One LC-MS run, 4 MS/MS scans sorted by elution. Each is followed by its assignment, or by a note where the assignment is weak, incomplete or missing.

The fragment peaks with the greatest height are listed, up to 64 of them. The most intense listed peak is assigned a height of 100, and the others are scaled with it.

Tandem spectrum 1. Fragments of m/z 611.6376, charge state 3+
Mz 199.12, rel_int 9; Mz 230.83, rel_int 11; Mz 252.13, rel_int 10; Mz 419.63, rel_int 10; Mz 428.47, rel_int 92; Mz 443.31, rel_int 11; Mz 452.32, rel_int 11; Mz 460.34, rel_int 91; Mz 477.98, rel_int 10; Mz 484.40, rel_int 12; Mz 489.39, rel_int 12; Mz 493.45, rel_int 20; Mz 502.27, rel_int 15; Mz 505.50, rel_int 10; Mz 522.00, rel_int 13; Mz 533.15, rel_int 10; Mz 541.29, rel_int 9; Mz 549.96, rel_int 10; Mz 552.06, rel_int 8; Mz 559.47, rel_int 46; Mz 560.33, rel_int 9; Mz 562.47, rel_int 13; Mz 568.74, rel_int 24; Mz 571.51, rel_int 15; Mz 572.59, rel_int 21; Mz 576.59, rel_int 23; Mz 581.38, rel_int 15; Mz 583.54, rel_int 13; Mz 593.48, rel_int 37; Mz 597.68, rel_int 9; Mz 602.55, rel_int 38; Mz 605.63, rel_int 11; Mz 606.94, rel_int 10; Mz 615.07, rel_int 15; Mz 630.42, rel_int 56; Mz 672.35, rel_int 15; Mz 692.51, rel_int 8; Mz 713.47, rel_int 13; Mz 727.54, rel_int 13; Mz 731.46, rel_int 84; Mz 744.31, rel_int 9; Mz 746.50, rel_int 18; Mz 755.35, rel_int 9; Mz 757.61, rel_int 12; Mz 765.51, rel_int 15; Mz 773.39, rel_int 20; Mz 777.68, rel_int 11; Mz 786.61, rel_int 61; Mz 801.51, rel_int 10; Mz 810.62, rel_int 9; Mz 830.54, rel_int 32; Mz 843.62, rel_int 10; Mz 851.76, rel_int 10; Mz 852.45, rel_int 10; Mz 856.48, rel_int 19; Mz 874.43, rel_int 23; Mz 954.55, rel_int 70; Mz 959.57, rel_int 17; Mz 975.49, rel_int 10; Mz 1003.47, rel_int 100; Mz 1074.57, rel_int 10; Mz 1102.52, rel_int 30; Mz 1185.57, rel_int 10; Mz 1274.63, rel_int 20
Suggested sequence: VRD[+57.0215]EDTTEVTAVPSTR, probability 20% or VRDED[+57.0215]TTEVTAVPSTR, probability 20% or VRDE[+57.0215]DTTEVTAVPSTR, probability 15% or [+57.0215]-VRDEDTTEVTAVPSTR, probability 10%
The site of the modification is ambiguous.
Observed mass: 1831.891 Da
Peak labels, assuming the first:
Mz 199.12, rel_int 9, id ?; Mz 230.83, rel_int 11, id y4(2+); Mz 252.13, rel_int 10, id ?; Mz 419.63, rel_int 10, id ?; Mz 428.47, rel_int 92, id ?; Mz 443.31, rel_int 11, id y4-NH3; Mz 452.32, rel_int 11, id ?; Mz 460.34, rel_int 91, id y4; Mz 477.98, rel_int 10, id ?; Mz 484.40, rel_int 12, id ?; Mz 489.39, rel_int 12, id ?; Mz 493.45, rel_int 20, id b8-H2O(2+); Mz 502.27, rel_int 15, id b8(2+); Mz 505.50, rel_int 10, id ?; Mz 522.00, rel_int 13, id y10-H2O(2+); Mz 533.15, rel_int 10, id ?; Mz 541.29, rel_int 9, id ?; Mz 549.96, rel_int 10, id ?; Mz 552.06, rel_int 8, id b9(2+); Mz 559.47, rel_int 46, id y5; Mz 560.33, rel_int 9, id y5+i; Mz 562.47, rel_int 13, id ?; Mz 568.74, rel_int 24, id ?; Mz 571.51, rel_int 15, id ?; Mz 572.59, rel_int 21, id ?; Mz 576.59, rel_int 23, id ?; Mz 581.38, rel_int 15, id y11(2+); Mz 583.54, rel_int 13, id ?; Mz 593.48, rel_int 37, id b10-H2O(2+); Mz 597.68, rel_int 9, id ?; Mz 602.55, rel_int 38, id b10(2+); Mz 605.63, rel_int 11, id ?; Mz 606.94, rel_int 10, id ?; Mz 615.07, rel_int 15, id ?; Mz 630.42, rel_int 56, id y6; Mz 672.35, rel_int 15, id b5; Mz 692.51, rel_int 8, id ?; Mz 713.47, rel_int 13, id y7-H2O; Mz 727.54, rel_int 13, id ?; Mz 731.46, rel_int 84, id y7; Mz 744.31, rel_int 9, id ?; Mz 746.50, rel_int 18, id ?; Mz 755.35, rel_int 9, id b6-H2O; Mz 757.61, rel_int 12, id ?; Mz 765.51, rel_int 15, id ?; Mz 773.39, rel_int 20, id b6; Mz 777.68, rel_int 11, id ?; Mz 786.61, rel_int 61, id ?; Mz 801.51, rel_int 10, id ?; Mz 810.62, rel_int 9, id ?; Mz 830.54, rel_int 32, id y8; Mz 843.62, rel_int 10, id ?; Mz 851.76, rel_int 10, id ?; Mz 852.45, rel_int 10, id ?; Mz 856.48, rel_int 19, id b7-H2O; Mz 874.43, rel_int 23, id b7; Mz 954.55, rel_int 70, id ?; Mz 959.57, rel_int 17, id y9; Mz 975.49, rel_int 10, id ?; Mz 1003.47, rel_int 100, id b8; Mz 1074.57, rel_int 10, id ?; Mz 1102.52, rel_int 30, id b9; Mz 1185.57, rel_int 10, id b10-H2O; Mz 1274.63, rel_int 20, id b11

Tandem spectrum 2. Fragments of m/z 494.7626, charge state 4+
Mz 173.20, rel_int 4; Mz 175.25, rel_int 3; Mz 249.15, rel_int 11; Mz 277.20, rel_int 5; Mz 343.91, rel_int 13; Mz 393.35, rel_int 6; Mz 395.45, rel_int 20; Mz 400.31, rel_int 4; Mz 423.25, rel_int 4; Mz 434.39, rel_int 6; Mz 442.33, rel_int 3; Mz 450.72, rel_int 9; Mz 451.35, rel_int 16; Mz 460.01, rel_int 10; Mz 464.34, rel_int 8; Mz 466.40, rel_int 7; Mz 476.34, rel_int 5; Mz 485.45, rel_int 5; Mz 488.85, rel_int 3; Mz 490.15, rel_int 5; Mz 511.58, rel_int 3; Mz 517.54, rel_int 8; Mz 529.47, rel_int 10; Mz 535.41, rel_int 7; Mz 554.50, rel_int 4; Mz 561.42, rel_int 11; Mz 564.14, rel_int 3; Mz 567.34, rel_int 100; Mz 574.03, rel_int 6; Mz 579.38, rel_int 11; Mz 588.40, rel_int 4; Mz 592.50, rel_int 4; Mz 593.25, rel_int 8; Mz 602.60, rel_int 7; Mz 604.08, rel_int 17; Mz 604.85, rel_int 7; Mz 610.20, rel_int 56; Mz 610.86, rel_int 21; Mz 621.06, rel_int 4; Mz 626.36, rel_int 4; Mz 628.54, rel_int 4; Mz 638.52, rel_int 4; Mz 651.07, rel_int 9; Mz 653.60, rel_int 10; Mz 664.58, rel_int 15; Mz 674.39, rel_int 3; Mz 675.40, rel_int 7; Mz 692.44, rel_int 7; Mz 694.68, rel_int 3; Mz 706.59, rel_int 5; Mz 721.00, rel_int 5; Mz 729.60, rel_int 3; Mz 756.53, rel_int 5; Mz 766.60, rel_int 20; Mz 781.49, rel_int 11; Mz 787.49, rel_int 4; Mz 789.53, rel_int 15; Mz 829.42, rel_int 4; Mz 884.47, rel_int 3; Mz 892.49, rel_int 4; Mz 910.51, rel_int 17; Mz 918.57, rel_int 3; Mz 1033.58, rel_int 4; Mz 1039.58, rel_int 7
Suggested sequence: FELREPGLDEPLKFER selected as M+1, probability 99%
Modified residues: none | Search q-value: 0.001 | Observed mass: 1975.021 Da (M+1 peak) | Order not shown by the fragments: L3-E5, F14-E15
Peak labels:
Mz 173.20, rel_int 4, id ?; Mz 175.25, rel_int 3, id y1; Mz 249.15, rel_int 11, id a2; Mz 277.20, rel_int 5, id b2; Mz 343.91, rel_int 13, id ?; Mz 393.35, rel_int 6, id ?; Mz 395.45, rel_int 20, id y6(2+); Mz 400.31, rel_int 4, id ?; Mz 423.25, rel_int 4, id ?; Mz 434.39, rel_int 6, id ?; Mz 442.33, rel_int 3, id ?; Mz 450.72, rel_int 9, id ?; Mz 451.35, rel_int 16, id y3; Mz 460.01, rel_int 10, id y7(2+); Mz 464.34, rel_int 8, id ?; Mz 466.40, rel_int 7, id ?; Mz 476.34, rel_int 5, id ?; Mz 485.45, rel_int 5, id ?; Mz 488.85, rel_int 3, id ?; Mz 490.15, rel_int 5, id ?; Mz 511.58, rel_int 3, id ?; Mz 517.54, rel_int 8, id y8(2+); Mz 529.47, rel_int 10, id b9(2+) or y13(3+); Mz 535.41, rel_int 7, id ?; Mz 554.50, rel_int 4, id ?; Mz 561.42, rel_int 11, id y4-H2O or y14-H2O(3+); Mz 564.14, rel_int 3, id ?; Mz 567.34, rel_int 100, id y14(3+); Mz 574.03, rel_int 6, id y9(2+); Mz 579.38, rel_int 11, id y4; Mz 588.40, rel_int 4, id ?; Mz 592.50, rel_int 4, id ?; Mz 593.25, rel_int 8, id ?; Mz 602.60, rel_int 7, id y10(2+); Mz 604.08, rel_int 17, id ?; Mz 604.85, rel_int 7, id ?; Mz 610.20, rel_int 56, id y15(3+); Mz 610.86, rel_int 21, id ?; Mz 621.06, rel_int 4, id ?; Mz 626.36, rel_int 4, id ?; Mz 628.54, rel_int 4, id ?; Mz 638.52, rel_int 4, id ?; Mz 651.07, rel_int 9, id y11(2+); Mz 653.60, rel_int 10, id ?; Mz 664.58, rel_int 15, id ?; Mz 674.39, rel_int 3, id ?; Mz 675.40, rel_int 7, id ?; Mz 692.44, rel_int 7, id y5; Mz 694.68, rel_int 3, id ?; Mz 706.59, rel_int 5, id ?; Mz 721.00, rel_int 5, id ?; Mz 729.60, rel_int 3, id ?; Mz 756.53, rel_int 5, id ?; Mz 766.60, rel_int 20, id ?; Mz 781.49, rel_int 11, id ?; Mz 787.49, rel_int 4, id ?; Mz 789.53, rel_int 15, id y6; Mz 829.42, rel_int 4, id b7; Mz 884.47, rel_int 3, id ?; Mz 892.49, rel_int 4, id ?; Mz 910.51, rel_int 17, id ?; Mz 918.57, rel_int 3, id y7; Mz 1033.58, rel_int 4, id y8; Mz 1039.58, rel_int 7, id b9-H2O

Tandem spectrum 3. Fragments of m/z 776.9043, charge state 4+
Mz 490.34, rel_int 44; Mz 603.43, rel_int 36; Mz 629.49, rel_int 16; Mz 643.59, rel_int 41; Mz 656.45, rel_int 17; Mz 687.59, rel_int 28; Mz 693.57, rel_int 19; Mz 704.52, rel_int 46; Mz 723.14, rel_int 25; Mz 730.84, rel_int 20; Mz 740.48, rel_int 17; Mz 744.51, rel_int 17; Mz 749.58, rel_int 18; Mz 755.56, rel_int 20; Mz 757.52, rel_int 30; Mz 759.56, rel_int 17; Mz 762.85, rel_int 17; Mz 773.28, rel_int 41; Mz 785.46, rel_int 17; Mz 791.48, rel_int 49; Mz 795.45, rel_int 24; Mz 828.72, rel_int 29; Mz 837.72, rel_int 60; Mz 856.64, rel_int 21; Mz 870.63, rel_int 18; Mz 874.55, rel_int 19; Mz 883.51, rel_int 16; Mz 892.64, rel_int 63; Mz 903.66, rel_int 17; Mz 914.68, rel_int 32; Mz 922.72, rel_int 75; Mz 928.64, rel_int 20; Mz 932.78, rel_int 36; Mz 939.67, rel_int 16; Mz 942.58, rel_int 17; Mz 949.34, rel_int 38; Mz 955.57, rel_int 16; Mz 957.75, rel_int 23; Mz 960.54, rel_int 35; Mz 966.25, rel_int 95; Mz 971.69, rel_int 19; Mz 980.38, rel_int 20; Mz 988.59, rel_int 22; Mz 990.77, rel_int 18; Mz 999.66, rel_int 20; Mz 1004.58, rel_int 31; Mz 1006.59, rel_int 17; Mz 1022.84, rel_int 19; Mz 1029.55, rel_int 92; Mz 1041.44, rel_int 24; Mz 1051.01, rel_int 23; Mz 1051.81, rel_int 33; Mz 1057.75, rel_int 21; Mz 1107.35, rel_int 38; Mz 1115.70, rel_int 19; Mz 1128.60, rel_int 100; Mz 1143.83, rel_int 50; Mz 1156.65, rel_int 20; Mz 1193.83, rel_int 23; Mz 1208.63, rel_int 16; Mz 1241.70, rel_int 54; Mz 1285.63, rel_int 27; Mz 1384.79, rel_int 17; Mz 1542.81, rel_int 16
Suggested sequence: not identified
Observed mass: 3103.588 Da

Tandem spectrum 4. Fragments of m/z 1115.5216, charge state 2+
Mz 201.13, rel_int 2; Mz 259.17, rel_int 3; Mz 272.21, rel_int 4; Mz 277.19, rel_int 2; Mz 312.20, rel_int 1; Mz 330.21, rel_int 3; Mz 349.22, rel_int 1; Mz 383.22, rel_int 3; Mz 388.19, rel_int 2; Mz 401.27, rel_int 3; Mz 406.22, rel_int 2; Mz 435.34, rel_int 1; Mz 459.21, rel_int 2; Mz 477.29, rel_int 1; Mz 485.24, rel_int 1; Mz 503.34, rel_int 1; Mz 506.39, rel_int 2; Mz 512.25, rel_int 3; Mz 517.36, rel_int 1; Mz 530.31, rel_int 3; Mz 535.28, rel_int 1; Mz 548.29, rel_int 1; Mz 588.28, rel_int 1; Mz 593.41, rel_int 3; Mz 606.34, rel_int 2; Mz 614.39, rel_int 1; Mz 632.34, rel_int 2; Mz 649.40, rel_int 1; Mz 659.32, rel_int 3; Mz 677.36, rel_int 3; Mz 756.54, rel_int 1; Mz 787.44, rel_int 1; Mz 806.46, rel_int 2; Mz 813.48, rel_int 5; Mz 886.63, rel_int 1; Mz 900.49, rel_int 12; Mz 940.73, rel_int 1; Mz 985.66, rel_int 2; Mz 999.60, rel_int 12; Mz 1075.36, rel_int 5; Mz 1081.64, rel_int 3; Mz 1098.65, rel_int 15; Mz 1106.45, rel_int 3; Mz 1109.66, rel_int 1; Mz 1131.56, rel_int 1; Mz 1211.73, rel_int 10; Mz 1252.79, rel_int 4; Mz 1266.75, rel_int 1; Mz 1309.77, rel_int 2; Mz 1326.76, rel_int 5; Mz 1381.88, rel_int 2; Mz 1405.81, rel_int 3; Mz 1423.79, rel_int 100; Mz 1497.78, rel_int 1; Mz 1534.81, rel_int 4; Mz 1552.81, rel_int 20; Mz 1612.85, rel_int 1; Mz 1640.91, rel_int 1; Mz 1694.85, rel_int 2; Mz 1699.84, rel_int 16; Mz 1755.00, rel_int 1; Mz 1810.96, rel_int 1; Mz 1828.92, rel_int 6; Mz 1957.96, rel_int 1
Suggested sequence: EAAEEFEPDIVVSGYSAYPR selected as M+1, probability 99%
Modified residues: none | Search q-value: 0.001 | Observed mass: 2229.029 Da (M+1 peak) | Order not shown by the fragments: E1-A2, A3-E4, G14-Y15, Y18-R20
Peak labels:
Mz 201.13, rel_int 2, id b2; Mz 259.17, rel_int 3, id ?; Mz 272.21, rel_int 4, id ?; Mz 277.19, rel_int 2, id ?; Mz 312.20, rel_int 1, id ?; Mz 330.21, rel_int 3, id ?; Mz 349.22, rel_int 1, id ?; Mz 383.22, rel_int 3, id b4-H2O; Mz 388.19, rel_int 2, id ?; Mz 401.27, rel_int 3, id b4; Mz 406.22, rel_int 2, id ?; Mz 435.34, rel_int 1, id y3; Mz 459.21, rel_int 2, id ?; Mz 477.29, rel_int 1, id ?; Mz 485.24, rel_int 1, id ?; Mz 503.34, rel_int 1, id ?; Mz 506.39, rel_int 2, id y4; Mz 512.25, rel_int 3, id b5-H2O; Mz 517.36, rel_int 1, id ?; Mz 530.31, rel_int 3, id b5; Mz 535.28, rel_int 1, id ?; Mz 548.29, rel_int 1, id ?; Mz 588.28, rel_int 1, id ?; Mz 593.41, rel_int 3, id y5; Mz 606.34, rel_int 2, id ?; Mz 614.39, rel_int 1, id ?; Mz 632.34, rel_int 2, id ?; Mz 649.40, rel_int 1, id ?; Mz 659.32, rel_int 3, id b6-H2O; Mz 677.36, rel_int 3, id b6; Mz 756.54, rel_int 1, id ?; Mz 787.44, rel_int 1, id ?; Mz 806.46, rel_int 2, id b7; Mz 813.48, rel_int 5, id y7; Mz 886.63, rel_int 1, id ?; Mz 900.49, rel_int 12, id y8; Mz 940.73, rel_int 1, id ?; Mz 985.66, rel_int 2, id ?; Mz 999.60, rel_int 12, id y9; Mz 1075.36, rel_int 5, id ?; Mz 1081.64, rel_int 3, id y10-NH3; Mz 1098.65, rel_int 15, id y10; Mz 1106.45, rel_int 3, id ?; Mz 1109.66, rel_int 1, id ?; Mz 1131.56, rel_int 1, id b10; Mz 1211.73, rel_int 10, id y11; Mz 1252.79, rel_int 4, id ?; Mz 1266.75, rel_int 1, id ?; Mz 1309.77, rel_int 2, id ?; Mz 1326.76, rel_int 5, id y12; Mz 1381.88, rel_int 2, id ?; Mz 1405.81, rel_int 3, id y13-H2O; Mz 1423.79, rel_int 100, id y13; Mz 1497.78, rel_int 1, id ?; Mz 1534.81, rel_int 4, id y14-H2O; Mz 1552.81, rel_int 20, id y14; Mz 1612.85, rel_int 1, id ?; Mz 1640.91, rel_int 1, id ?; Mz 1694.85, rel_int 2, id ?; Mz 1699.84, rel_int 16, id y15; Mz 1755.00, rel_int 1, id ?; Mz 1810.96, rel_int 1, id y16-H2O; Mz 1828.92, rel_int 6, id y16; Mz 1957.96, rel_int 1, id ?

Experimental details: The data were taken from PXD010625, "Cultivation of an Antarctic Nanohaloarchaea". The study cultivates the Antarctic nanohaloarchaeon Candidatus Nanohaloarchaeum antarcticus and shows it depends on the haloarchaeal host Halorubrum lacusprofundi. Proteomics of an enrichment co-culture rich in the nanohaloarchaeon assessed its metabolic pathways and the very large SPEARE protein. Protein from one culture was separated by gel electrophoresis into molecular-weight slices, and each slice was analysed. Sample details: run type: fraction series; organism: Candidatus Nanohaloarchaeum antarcticus with Halorubrum lacusprofundi (enrichment co-culture); material: cells (whole cell protein extract); extract: SDS-PAGE gel slice, in-gel trypsin digest; fraction: gel slice 52-95 kDa. Digestion was done with trypsin. Spectra were acquired on Orbitrap Fusion Lumos. Fragment tolerance: 0.5 m/z.